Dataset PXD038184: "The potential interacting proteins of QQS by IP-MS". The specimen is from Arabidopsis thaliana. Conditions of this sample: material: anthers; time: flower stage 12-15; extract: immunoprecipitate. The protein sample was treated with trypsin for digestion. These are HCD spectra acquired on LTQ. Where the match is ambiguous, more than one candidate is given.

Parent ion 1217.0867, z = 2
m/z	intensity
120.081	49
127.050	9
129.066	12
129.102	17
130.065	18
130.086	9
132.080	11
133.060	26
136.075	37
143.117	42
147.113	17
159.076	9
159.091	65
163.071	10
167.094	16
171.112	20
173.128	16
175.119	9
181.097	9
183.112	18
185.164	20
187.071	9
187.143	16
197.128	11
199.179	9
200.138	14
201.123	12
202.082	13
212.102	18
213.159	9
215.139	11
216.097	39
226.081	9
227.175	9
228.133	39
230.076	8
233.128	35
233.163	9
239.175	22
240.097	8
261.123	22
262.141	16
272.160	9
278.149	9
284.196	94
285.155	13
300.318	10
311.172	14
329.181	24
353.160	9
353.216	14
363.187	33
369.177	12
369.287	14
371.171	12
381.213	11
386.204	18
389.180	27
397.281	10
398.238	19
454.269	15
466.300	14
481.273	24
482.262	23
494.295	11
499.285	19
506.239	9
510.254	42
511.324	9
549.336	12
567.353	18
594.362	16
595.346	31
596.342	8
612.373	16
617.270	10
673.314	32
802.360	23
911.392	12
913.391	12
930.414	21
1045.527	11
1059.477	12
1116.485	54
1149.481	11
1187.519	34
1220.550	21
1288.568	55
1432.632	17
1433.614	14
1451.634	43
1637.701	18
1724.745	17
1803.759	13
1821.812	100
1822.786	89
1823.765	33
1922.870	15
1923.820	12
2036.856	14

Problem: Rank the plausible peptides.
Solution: IGILNTPSWYTAGEQEYFTDK (99%)

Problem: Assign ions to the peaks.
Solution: 120.081 Imm-F | 129.066 internal AG | 129.102 y1-H2O | 130.086 y1-NH3 | 136.075 Imm-Y | 143.117 a2 | 147.113 y1 | 159.076 internal GE-CO | 159.091 Imm-W | 171.112 b2 | 187.071 internal GE | 199.179 internal IL-CO | 200.138 internal LN-CO | 216.097 internal NT | 227.175 internal IL | 228.133 internal LN | 262.141 y2 | 284.196 b3 | 311.172 internal LNT-H2O | 329.181 internal LNT | 353.160 internal PSW-H2O | 363.187 y3 | 369.287 a4 | 371.171 internal PSW | 397.281 b4 | 398.238 internal GILN | 494.295 b5-NH3 | 510.254 y4 | 511.324 b5 | 594.362 b6-H2O | 595.346 b6-NH3 | 612.373 b6 | 673.314 y5 | 802.360 y6 | 911.392 y15++ | 913.391 y7-NH3 | 930.414 y7 | 1059.477 y8 | 1116.485 y9 | 1187.519 y10 | 1288.568 y11 | 1433.614 y12-H2O | 1451.634 y12 | 1637.701 y13 | 1724.745 y14 | 1803.759 y15-H2O | 1821.812 y15 | 1922.870 y16 | 2036.856 y17

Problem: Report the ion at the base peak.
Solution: The m/z 1821.812 peak is y15, meaning the last 15 residues (PSWYTAGEQEYFTDK), charge 1+.